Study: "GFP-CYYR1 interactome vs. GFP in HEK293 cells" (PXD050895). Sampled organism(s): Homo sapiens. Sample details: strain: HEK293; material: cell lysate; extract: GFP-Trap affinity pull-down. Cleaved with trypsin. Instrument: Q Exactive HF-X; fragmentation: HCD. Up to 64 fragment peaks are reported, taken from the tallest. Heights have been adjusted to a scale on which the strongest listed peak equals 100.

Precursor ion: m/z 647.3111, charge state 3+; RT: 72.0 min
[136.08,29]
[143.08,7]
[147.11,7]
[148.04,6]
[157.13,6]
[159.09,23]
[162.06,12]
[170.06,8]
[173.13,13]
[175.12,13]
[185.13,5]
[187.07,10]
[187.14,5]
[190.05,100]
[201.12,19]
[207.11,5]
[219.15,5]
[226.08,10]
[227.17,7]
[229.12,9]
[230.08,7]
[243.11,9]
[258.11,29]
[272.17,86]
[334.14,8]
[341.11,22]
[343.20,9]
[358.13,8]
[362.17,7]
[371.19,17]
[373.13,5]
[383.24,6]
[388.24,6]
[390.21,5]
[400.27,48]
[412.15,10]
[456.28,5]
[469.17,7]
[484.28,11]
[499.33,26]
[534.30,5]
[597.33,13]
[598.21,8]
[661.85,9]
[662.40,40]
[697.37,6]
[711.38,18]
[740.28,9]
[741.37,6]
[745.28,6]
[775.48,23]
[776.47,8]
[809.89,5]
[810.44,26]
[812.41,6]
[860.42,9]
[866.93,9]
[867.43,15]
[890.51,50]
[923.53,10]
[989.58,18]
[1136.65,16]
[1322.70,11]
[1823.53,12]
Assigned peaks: 147.11 y1 | 400.27 y3 | 499.33 y4 | 662.40 y5 | 775.48 y6 | 388.24 y6^2 | 890.51 y7 | 989.58 y8 | 1136.65 y9 | 1322.70 y11 | 661.85 y11^2 | 697.37 y12^2 | 190.05 b1 | 383.24 y3-NH3 | 866.93 y15-H2O^2 | 867.43 y15-NH3^2 | 162.06 a1 | 187.07 DA internal | 201.12 DL-CO internal | 229.12 DL internal | 230.08 ND internal | 243.11 QN internal | 258.11 AGE internal | 334.14 GEF internal | 358.13 QND internal | 362.17 FVD internal | 373.13 DAGE internal | 136.08 immonium Y
Suggested sequence: [Acetyl]-M[Oxidation]QNDAGEFVDLYVPRK (prob. 99%)
PTMs: acetylation on the N-terminus and oxidation on M1 | Molecular formula: C85H130N22O28S | Precursor error: -1.6 ppm | Bond coverage: 11 of 15 | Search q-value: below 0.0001 | Organism: Homo sapiens | Residues whose order the peaks leave open: Q2-D4, G6-E7, P14-R15